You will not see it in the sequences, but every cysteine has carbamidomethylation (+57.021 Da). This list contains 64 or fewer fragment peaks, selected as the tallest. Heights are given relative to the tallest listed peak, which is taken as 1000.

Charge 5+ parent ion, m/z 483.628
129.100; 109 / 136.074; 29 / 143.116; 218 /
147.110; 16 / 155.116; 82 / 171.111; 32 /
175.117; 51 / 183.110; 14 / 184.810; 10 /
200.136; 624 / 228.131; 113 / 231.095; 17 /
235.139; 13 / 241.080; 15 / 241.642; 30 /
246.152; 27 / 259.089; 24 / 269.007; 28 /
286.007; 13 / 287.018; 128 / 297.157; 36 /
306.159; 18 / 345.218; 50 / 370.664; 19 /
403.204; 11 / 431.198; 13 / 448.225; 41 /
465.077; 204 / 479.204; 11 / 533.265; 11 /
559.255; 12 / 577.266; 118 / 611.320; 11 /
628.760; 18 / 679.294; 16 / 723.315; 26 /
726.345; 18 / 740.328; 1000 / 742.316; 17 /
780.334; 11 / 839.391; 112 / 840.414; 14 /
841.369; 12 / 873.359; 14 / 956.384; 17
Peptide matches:
- GLEELKANDSTGDKDDDEHVAR 90%
Modifications: none | Elemental formula: C97H156N30O42 | Monoisotopic mass: 2413.0993 Da | Backbone bonds with an ion: 10 of 21 | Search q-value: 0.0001 | Order not shown by the fragments: G1-L2, E3-S10, T11-K14
Fragment ions: 143.116 -> a2, 171.111 -> b2, 175.117 -> y1, 241.642 -> y4 2+, 246.152 -> y2, 297.157 -> y5-H2O 2+, 306.159 -> y5 2+, 345.218 -> y3, 611.320 -> y5, 679.294 -> y12 2+, 726.345 -> y6, 841.369 -> y7, 956.384 -> y8

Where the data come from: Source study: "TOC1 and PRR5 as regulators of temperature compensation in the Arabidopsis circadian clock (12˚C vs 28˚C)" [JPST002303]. Species of origin: Arabidopsis thaliana. Protease: trypsin. MS/MS on Orbitrap Exploris 480, fragmentation by HCD.